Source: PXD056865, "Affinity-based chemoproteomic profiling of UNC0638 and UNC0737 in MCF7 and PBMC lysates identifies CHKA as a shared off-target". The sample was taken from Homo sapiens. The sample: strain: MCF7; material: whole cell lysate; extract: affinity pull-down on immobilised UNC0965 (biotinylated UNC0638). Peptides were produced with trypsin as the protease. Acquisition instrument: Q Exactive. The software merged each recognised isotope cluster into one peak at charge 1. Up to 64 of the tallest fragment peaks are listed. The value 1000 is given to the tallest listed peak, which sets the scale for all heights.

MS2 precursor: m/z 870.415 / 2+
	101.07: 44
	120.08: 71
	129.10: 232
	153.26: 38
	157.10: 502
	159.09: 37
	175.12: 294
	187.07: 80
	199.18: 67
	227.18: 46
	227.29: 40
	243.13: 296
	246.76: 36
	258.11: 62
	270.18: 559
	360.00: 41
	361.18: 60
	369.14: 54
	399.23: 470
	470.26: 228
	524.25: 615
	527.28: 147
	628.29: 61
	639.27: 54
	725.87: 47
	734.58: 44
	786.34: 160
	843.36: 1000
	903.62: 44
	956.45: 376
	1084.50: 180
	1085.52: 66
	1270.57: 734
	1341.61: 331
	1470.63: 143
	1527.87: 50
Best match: (carb)-LIEAGEQLGFDYGER, 90%
Molecular formula: C76H114N20O27
Calculated mass: 1738.8162 Da
Matched intensity: 91%
Backbone bonds with an ion: 13 of 14
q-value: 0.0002
Protein match: Histone-lysine N-methyltransferase EHMT1 (EHMT1, Q9H9B1)
Residues: 1231-1245
Species: Homo sapiens
Neutral mass: 1738.815 Da
Annotated peaks: immonium Q (101.07) | immonium F (120.08) | a(1) (129.10) | b(1) (157.10) | y(1) (175.12) | internal GE (187.07) | internal IE (243.13) | internal EQ (258.11) | b(2) (270.18) | y(3) (361.18) | b(3) (399.23) | b(4) (470.26) | y(4) (524.25) | b(5) (527.28) | y(5) (639.27) | y(6) (786.34) | y(7) (843.36) | y(8) (956.45) | y(9) (1084.50) | y(11) (1270.57) | y(12) (1341.61) | y(13) (1470.63)